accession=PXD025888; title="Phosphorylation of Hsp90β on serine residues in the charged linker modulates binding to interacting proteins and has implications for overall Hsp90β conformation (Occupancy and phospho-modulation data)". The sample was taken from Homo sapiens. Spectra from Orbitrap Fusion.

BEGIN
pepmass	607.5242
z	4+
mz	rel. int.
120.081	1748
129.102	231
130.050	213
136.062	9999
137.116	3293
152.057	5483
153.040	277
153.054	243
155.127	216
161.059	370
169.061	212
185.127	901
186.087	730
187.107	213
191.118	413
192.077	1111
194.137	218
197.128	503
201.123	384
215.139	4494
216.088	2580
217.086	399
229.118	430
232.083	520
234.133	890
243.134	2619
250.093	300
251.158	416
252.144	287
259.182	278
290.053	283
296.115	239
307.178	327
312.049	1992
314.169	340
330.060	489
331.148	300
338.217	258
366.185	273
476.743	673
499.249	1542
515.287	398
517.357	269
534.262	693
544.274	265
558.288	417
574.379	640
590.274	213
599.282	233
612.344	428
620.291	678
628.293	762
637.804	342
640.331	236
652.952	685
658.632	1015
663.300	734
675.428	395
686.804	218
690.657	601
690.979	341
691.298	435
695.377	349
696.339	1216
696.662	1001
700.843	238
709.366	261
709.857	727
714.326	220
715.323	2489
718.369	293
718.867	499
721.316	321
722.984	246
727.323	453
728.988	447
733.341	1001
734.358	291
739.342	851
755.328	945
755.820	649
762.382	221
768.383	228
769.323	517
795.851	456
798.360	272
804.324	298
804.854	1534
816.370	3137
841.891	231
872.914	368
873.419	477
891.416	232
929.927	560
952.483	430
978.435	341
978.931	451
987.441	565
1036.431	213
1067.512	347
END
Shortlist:
1. IEIDNK(+8)VS(ph)DEEDK(+8)TSEGQER(+10)	0.99
Elemental formula: C75[13C]18H154N19[15N]8O45P
Calculated monoisotopic mass: 2426.0696 Da
Mass error: -0.8 ppm
Backbone bonds with an ion: 12 of 19
Protein: Centromere protein C (CENPC, Q03188)
Protein positions: 218-237
Annotated peaks: 185.127 y1, 314.169 y2, 499.249 y4, 628.293 y5, 715.323 y6, 816.370 y7, 952.483 y8, 476.743 y8++, 1067.512 y9, 534.262 y9++, 663.300 y11++, 978.931 y16++, 652.952 y16+++, 1036.431 y17++, 691.298 y17+++, 728.988 y18+++, 243.134 b2, 798.360 y7-H2O, 590.274 y10-NH3++, 755.328 y13-H3PO4++, 804.854 y14-H3PO4++, 872.914 y15-H3PO4++, 929.927 y16-H3PO4++, 215.139 a2, 366.185 int(DNK(+8)), 755.820 y13-H3PO4++ isotope, 873.419 y15-H3PO4++ isotope